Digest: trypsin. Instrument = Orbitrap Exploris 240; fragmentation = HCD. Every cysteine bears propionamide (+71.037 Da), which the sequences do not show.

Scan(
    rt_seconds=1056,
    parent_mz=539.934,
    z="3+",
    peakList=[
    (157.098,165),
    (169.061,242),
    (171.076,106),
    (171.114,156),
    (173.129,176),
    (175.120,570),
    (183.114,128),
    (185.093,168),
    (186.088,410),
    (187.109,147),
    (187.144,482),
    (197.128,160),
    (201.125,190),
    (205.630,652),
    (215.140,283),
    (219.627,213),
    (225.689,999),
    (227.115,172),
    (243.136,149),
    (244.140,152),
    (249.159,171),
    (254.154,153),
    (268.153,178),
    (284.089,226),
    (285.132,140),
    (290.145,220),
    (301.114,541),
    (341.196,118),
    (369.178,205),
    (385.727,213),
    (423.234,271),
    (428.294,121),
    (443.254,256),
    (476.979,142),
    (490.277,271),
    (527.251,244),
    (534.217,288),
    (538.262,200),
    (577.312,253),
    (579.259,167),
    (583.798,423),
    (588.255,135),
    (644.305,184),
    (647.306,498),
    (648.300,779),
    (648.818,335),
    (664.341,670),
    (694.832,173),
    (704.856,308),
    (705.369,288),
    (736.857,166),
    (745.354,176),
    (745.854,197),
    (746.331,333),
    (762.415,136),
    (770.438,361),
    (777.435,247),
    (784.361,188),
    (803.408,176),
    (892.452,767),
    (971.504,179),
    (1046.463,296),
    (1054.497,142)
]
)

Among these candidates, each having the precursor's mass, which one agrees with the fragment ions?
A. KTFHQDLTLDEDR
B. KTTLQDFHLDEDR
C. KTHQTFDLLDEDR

Option B, KTTLQDFHLDEDR. Matched ions (b and y): 7 for A, 10 for B and 7 for C.

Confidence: very high, 99%
Labelled peaks: 175.120 = y1; 290.145 = y2; 534.217 = y4; 647.306 = y5; 784.361 = y6; 1046.463 = y8; 644.305 = y10²⁺; 694.832 = y11²⁺; 745.354 = y12²⁺; 971.504 = b8; 579.259 = y9-NH3²⁺; 157.098 = b3-H2O²⁺; 745.854 = y12²⁺ iso1